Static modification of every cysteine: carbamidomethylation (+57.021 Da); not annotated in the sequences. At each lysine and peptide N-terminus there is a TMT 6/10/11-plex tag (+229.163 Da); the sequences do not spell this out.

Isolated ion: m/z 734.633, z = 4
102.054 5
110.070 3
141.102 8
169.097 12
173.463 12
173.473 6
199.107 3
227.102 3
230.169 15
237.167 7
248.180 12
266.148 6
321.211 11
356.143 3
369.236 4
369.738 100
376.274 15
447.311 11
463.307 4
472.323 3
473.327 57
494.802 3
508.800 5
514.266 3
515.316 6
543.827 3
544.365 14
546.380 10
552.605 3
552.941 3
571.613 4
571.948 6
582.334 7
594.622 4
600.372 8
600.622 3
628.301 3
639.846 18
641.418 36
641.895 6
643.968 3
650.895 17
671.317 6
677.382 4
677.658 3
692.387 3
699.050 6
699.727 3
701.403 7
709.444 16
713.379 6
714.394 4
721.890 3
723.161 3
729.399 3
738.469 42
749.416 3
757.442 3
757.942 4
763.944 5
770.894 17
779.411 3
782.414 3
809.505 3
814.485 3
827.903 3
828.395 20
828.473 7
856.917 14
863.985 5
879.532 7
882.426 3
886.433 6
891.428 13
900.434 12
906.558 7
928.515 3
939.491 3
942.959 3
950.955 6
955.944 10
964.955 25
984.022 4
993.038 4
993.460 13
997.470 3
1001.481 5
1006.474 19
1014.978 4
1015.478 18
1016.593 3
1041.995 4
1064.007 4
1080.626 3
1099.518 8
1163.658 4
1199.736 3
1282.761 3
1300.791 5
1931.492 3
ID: KYEHFDFDDGSETPAPPAPK (confident, 99%)
PTMs: only the fixed ones | Calculated monoisotopic mass: 2934.5008 Da | Share of listed intensity explained: 64% | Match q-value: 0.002 | Protein: Uncharacterized protein (CTHT_0054070, G0SBM1) | Residues: 331-350 | Species: Chaetomium thermophilum | Precursor neutral mass: 2934.503 Da | Stretches of unproven order: K1-E3
Assignments: y(1) (376.274), y(2) (473.327), y(2)²⁺ (237.167), y(3) (544.365), y(4) (641.418), y(4)²⁺ (321.211), y(5) (738.469), y(5)²⁺ (369.738), y(6) (809.505), y(7) (906.558), b(3) (879.532), b(4) (1016.593), b(4)²⁺ (508.800), b(5) (1163.658), b(5)²⁺ (582.334), b(6)²⁺ (639.846), b(7)²⁺ (713.379), b(8)²⁺ (770.894), b(8)³⁺ (514.266), b(9)³⁺ (552.605), b(10)²⁺ (856.917), b(10)³⁺ (571.613), b(11)²⁺ (900.434), b(11)³⁺ (600.622), b(12)²⁺ (964.955), b(13)²⁺ (1015.478), b(14)²⁺ (1064.007), b(15)²⁺ (1099.518), b(11)-H2O²⁺ (891.428), b(12)-H2O²⁺ (955.944), b(13)-H2O²⁺ (1006.474), internal-PA-CO (141.102), internal-PA (169.097), internal-TP (199.107), internal-PAP (266.148), immonium E (102.054), immonium H (110.070), tag ion (230.169), b(9)³⁺ iso1 (552.941), b(10)³⁺ iso1 (571.948)

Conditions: The biological material was derived from Thermochaetoides thermophila. Sample details: strain: CGMCC 3.17990; material: mycelium; medium: CCM medium; time: 3 days growth; temperature: 30, 50 and 55 °C mixed in one TMT set; fraction: 10. The digesting enzyme was trypsin. MS2 spectra: HCD, acquired on Q Exactive Plus.